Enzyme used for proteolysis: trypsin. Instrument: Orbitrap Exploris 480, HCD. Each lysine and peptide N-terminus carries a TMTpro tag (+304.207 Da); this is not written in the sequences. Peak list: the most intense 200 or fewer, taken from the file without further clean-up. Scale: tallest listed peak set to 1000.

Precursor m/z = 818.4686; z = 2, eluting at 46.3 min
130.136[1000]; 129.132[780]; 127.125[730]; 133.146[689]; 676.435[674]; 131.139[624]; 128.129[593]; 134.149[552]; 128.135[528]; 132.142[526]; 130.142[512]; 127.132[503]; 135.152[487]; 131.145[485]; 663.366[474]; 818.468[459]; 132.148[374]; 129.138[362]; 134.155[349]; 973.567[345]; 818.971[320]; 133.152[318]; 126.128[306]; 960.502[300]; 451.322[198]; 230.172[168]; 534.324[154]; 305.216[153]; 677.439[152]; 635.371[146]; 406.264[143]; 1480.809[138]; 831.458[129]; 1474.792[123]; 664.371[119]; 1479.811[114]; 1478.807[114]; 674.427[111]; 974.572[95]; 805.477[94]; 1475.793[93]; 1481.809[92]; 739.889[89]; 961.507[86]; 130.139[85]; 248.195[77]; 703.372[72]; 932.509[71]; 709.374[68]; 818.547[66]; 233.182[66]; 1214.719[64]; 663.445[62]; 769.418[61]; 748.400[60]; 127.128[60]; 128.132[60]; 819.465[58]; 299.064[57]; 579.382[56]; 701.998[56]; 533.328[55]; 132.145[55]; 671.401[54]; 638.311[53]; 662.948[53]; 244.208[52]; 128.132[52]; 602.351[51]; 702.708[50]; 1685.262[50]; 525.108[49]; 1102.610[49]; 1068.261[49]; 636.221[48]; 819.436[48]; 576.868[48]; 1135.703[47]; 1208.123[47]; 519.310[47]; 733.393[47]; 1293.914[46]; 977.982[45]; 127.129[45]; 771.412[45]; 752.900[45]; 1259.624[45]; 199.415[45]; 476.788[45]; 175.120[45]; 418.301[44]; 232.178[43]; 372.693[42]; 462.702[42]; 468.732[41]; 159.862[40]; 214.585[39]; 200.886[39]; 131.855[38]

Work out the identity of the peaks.
126.128 [tag reporter] | 127.125 [tag reporter] | 127.128 [tag reporter] | 127.129 [tag reporter] | 127.132 [tag reporter] | 128.129 [tag reporter] | 128.132 [tag reporter] | 128.132 [tag reporter] | 128.135 [tag reporter] | 129.132 [tag reporter] | 129.138 [tag reporter] | 130.136 [tag reporter] | 130.139 [tag reporter] | 130.142 [tag reporter] | 131.139 [tag reporter] | 131.145 [tag reporter] | 132.142 [tag reporter] | 132.145 [tag reporter] | 132.148 [tag reporter] | 133.146 [tag reporter] | 133.152 [tag reporter] | 134.149 [tag reporter] | 134.155 [tag reporter] | 135.152 [tag reporter] | 305.216 [intact tag] | 406.264 [b1] | 451.322 [y1] | 534.324 [b2] | 579.382 [y2] | 635.371 [a3] | 663.366 [b3] | 664.371 [b3 iso1] | 676.435 [y3] | 677.439 [y3 iso1] | 805.477 [y4] | 818.468 [parent^2+] | 818.971 [parent^2+ iso1] | 831.458 [b5] | 932.509 [a6] | 960.502 [b6] | 961.507 [b6 iso1] | 973.567 [y6] | 974.572 [y6 iso1] | 1102.610 [y7]

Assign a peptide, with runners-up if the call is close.
TQEPAEPQK
Certainty: 99%

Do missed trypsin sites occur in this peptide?
Zero.

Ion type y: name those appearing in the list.
y1, y2, y3, y4, y6 and y7.

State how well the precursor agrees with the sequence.
Calc. m/z 818.4635, error +6.2 ppm.